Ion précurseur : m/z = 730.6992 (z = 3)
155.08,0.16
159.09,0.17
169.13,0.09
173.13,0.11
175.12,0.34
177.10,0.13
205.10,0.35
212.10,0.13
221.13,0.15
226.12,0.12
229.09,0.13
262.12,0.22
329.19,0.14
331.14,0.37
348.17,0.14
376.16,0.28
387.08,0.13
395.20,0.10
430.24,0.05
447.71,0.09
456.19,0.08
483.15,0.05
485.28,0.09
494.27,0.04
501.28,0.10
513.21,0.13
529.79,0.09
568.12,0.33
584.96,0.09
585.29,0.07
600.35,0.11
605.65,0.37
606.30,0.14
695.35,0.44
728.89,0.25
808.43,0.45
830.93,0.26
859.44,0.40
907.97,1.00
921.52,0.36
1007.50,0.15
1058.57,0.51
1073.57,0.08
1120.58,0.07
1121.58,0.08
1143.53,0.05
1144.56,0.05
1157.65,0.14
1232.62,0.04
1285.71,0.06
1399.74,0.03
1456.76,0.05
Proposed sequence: FGGNPGGFGNQVHLISNVYGR [99%]
Elemental formula: C98H144N30O28
Monoisotopic mass: 2189.0766 Da
Backbone bonds with an ion: 15 of 20
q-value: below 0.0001
Protein match: TAR DNA-binding protein 43 (Tardbp, Q6VYI4)
Position in protein: 276-296
Peak assignments: 155.08 -> PG internal; 175.12 -> y1+; 177.10 -> a2+; 205.10 -> b2+; 212.10 -> NP internal; 229.09 -> GGN internal; 262.12 -> b3+; 348.17 -> a4+; 376.16 -> b4+; 395.20 -> y3+; 456.19 -> b5-NH3+; 494.27 -> y4+; 513.21 -> b6-NH3+; 529.79 -> y9++; 695.35 -> y6+; 728.89 -> y13++; 808.43 -> y7+; 830.93 -> y15++; 859.44 -> y16++; 907.97 -> y17++; 921.52 -> y8+; 1058.57 -> y9+; 1157.65 -> y10+; 1399.74 -> y12+; 1456.76 -> y13+

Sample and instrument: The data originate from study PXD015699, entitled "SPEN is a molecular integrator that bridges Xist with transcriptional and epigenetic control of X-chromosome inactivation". This one is from Mus musculus. Sample conditions: material: nuclear extract; extract: GFP-trap immunoprecipitate. enzyme=trypsin. For these measurements the instrument was Q Exactive HF-X and fragmentation was done by HCD.